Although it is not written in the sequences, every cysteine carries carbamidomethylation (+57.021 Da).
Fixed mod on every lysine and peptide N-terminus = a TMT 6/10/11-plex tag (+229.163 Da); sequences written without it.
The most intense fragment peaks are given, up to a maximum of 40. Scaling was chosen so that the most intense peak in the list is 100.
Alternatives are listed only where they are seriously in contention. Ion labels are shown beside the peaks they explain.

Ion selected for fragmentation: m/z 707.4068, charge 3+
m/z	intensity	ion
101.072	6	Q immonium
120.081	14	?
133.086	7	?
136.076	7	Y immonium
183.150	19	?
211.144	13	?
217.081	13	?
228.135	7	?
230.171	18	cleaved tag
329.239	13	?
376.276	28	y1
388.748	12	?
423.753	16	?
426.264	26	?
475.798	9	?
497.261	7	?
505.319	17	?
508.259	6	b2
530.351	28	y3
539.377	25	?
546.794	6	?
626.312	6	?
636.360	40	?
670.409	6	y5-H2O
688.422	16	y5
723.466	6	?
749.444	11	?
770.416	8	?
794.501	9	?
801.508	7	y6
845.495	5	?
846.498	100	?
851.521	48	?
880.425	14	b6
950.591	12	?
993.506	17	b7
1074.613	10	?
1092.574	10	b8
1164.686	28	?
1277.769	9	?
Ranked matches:
* YN(+0.98)SLGDLVQVLGTPGK, probability 98%
PTMs: deamidation on N2; Formula: C90[13C]8H160N20[15N]2O29; Precursor mass error: +2.6 ppm; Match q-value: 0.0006; Observed mass: 2119.199 Da; Order not shown by the fragments: Y1-N2, S3-D6, Q9-V10, G12-T13, P14-G15

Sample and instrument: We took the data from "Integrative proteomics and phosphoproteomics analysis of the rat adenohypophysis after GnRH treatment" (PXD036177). The sample originates from Rattus norvegicus. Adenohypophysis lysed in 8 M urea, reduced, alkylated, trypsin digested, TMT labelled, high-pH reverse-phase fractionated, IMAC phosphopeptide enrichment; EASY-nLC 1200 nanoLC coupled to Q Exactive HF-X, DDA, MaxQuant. Sample details: material: adenohypophysis; multiplexed conditions: negative control and GnRH (gonadorelin) treated. For digestion, trypsin was used. Fragmentation type: HCD.